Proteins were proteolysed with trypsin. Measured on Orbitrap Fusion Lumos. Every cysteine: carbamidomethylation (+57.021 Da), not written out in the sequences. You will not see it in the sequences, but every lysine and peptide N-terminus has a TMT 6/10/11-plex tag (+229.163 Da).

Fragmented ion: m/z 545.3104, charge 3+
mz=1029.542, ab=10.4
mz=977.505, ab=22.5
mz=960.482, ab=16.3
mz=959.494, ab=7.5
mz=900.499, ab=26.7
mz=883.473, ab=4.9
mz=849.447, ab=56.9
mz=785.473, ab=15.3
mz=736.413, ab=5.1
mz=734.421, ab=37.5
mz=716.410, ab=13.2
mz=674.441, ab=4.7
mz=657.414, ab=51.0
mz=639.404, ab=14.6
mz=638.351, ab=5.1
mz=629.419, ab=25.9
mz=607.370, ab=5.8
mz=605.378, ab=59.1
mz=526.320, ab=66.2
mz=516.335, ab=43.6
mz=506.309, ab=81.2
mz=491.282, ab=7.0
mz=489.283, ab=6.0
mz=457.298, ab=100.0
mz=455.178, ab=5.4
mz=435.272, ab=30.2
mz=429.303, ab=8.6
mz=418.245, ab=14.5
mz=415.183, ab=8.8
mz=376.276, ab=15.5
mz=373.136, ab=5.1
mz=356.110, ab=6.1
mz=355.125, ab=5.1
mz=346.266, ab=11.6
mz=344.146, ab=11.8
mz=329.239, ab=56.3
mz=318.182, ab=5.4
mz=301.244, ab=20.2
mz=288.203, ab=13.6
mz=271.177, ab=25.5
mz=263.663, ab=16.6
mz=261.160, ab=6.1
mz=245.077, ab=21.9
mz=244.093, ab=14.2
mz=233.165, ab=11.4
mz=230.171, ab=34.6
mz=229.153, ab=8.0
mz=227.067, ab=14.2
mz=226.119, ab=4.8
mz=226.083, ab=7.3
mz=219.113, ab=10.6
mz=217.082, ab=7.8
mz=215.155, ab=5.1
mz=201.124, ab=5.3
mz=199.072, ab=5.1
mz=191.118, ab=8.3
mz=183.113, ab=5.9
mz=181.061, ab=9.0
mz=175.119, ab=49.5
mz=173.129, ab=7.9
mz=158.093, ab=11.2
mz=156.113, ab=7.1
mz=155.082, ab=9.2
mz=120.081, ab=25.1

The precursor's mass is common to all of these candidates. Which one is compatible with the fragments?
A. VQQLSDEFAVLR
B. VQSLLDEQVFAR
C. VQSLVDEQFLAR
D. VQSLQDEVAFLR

D: VQSLQDEVAFLR.

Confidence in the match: 0.99
Interpreted peaks: 120.08 -> immonium F | 158.09 -> y1-NH3 | 173.13 -> internal SL-CO | 175.12 -> y1 | 183.11 -> internal SL-H2O | 191.12 -> internal AF-CO | 201.12 -> internal SL | 217.08 -> internal DE-CO | 219.11 -> internal AF | 227.07 -> internal DE-H2O | 230.17 -> whole tag | 233.17 -> internal FL-CO | 244.09 -> internal QD | 245.08 -> internal DE | 261.16 -> internal FL | 271.18 -> y2-NH3 | 288.20 -> y2 | 301.24 -> a1 | 318.18 -> internal VAF | 329.24 -> b1 | 344.15 -> internal DEV | 355.13 -> internal QDE-H2O | 373.14 -> internal QDE | 415.18 -> internal DEVA | 418.25 -> y3-NH3 | 429.30 -> a2 | 435.27 -> y3 | 457.30 -> b2 | 489.28 -> y4-NH3 | 506.31 -> y4 | 516.34 -> a3 | 526.32 -> b3-H2O | 605.38 -> y5 | 629.42 -> a4 | 639.40 -> b4-H2O | 657.41 -> b4 | 716.41 -> y6-H2O | 734.42 -> y6 | 785.47 -> b5 | 849.45 -> y7 | 883.47 -> b6-NH3 | 900.50 -> b6 | 959.49 -> y8-H2O | 960.48 -> y8-NH3 | 977.51 -> y8 | 1029.54 -> b7